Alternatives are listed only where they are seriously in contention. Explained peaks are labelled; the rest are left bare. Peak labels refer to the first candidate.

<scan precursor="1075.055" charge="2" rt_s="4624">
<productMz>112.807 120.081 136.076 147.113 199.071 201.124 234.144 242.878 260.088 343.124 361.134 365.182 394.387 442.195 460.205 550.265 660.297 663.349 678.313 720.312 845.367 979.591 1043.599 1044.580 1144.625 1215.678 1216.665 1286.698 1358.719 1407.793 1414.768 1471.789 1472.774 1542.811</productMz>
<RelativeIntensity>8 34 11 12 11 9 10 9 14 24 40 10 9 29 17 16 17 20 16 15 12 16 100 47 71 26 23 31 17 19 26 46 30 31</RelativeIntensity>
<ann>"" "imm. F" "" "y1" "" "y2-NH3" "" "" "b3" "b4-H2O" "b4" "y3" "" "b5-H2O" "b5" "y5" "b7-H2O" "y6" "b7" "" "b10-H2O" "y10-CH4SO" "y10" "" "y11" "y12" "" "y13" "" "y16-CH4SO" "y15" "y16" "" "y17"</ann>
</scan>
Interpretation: SGDTVFAGGAAATPVALLNAM[+15.9949]AK (confidence 99%)
Modified residues: oxidation on M21
Theoretical neutral mass: 2148.0885 Da
Share of listed intensity explained: 77%

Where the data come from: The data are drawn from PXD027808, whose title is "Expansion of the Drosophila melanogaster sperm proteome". Sample from Drosophila melanogaster. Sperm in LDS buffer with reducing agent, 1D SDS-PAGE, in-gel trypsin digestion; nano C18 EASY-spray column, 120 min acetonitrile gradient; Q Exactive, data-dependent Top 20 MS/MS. Experimental condition: strain: w1118; material: sperm from seminal vesicles; time: 7 days old; medium: cornmeal medium. Cleavage enzyme: trypsin. Note that the instrument was Q Exactive.